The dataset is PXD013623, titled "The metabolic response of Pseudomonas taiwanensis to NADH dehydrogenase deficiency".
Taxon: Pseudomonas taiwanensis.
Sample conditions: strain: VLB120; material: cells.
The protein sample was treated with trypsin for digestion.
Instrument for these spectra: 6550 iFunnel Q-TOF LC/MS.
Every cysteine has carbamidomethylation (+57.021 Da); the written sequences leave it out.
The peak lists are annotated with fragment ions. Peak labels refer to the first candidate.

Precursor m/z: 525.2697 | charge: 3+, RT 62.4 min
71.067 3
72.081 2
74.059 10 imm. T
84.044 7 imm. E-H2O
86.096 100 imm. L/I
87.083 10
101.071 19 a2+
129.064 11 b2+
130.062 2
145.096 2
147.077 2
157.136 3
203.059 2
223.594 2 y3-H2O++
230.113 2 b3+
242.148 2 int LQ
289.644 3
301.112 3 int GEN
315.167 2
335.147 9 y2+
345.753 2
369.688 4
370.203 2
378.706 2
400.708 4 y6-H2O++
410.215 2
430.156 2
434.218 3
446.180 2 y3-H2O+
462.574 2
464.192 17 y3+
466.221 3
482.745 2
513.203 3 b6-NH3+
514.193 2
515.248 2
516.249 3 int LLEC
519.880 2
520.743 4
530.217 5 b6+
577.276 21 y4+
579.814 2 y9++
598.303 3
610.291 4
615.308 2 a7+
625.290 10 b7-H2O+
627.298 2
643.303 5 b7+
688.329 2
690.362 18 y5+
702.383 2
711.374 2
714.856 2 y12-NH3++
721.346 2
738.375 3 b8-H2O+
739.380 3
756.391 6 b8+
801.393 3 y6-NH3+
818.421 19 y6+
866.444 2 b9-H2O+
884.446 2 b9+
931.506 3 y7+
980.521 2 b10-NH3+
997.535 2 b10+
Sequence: GATGENLLQLLECR
Confidence: secure, 99%
Runners-up: nothing close
Modifications: only the fixed ones
Error: -3.6 ppm
Explained intensity: 78%
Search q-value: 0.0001